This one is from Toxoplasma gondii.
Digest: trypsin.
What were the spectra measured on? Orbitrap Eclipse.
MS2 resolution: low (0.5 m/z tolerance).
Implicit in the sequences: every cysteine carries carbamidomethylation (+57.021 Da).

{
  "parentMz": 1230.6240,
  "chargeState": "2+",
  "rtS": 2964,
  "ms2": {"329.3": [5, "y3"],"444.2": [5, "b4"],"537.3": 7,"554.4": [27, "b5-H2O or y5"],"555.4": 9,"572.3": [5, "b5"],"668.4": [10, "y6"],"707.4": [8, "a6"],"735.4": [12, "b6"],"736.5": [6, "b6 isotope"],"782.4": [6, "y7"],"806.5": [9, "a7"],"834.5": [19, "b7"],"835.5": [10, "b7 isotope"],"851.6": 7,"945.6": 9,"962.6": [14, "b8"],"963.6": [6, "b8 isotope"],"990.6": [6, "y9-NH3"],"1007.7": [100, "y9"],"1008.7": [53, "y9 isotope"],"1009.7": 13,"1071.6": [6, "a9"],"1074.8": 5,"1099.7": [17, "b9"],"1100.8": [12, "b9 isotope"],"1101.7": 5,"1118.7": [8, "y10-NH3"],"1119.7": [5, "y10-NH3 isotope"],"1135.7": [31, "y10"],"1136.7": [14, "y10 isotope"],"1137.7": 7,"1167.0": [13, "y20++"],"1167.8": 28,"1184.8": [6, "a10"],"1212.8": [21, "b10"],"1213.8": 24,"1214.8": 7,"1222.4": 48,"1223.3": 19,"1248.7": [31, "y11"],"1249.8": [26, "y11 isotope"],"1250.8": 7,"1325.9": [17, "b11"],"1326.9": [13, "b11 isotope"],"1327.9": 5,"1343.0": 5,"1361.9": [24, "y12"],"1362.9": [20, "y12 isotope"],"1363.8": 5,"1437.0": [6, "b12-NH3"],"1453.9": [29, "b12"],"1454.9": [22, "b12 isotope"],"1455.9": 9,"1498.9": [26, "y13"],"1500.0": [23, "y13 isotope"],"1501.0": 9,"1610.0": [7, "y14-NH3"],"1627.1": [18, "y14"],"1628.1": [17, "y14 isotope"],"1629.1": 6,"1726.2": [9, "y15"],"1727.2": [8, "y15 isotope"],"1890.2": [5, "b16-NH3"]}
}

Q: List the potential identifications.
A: KGEEQYVQHLLQPQNNPQGPR
Match probability: 0.99

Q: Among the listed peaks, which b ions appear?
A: b4, b5, b6, b7, b8, b9, b10, b11 and b12.

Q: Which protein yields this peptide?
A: RNA recognition motif-containing protein (TGME49_321500, S8FBK6), residues 422 to 442.

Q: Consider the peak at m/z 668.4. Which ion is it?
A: m/z 668.4, ion y6, the last 6 residues (NPQGPR), charge 1+.